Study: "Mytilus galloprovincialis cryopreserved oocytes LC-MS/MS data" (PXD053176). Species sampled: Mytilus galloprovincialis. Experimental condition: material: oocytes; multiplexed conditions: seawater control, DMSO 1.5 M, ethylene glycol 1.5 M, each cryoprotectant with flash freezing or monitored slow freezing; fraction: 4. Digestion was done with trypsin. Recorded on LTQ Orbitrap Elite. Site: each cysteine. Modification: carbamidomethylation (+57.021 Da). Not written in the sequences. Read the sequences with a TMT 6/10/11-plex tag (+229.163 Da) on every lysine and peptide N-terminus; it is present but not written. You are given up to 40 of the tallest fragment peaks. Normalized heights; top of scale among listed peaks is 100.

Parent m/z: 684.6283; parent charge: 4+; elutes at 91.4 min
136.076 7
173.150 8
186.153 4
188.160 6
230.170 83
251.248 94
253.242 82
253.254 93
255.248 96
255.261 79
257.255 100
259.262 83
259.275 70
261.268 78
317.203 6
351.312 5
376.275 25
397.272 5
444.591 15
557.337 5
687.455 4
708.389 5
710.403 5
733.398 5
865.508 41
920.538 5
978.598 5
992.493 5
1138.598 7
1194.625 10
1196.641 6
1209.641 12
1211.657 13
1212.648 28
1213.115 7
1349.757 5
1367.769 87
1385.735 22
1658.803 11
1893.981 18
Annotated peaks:
- 376.28: y1 +K
- 733.40: y9++
- 865.51: b3 +YKD
- 978.60: b4 +L
- 1385.74: b7 +YED
- 136.08: immonium Y
- 230.17: whole tag
Sequence: YKDLYEDSADENTKK (prob. 0.90)
Modifications: only the fixed ones
Formula: C110[13C]16H199N23[15N]4O39
Error: +0.2 ppm
Explained intensity: 15%
Cleavages seen: 5 of 14
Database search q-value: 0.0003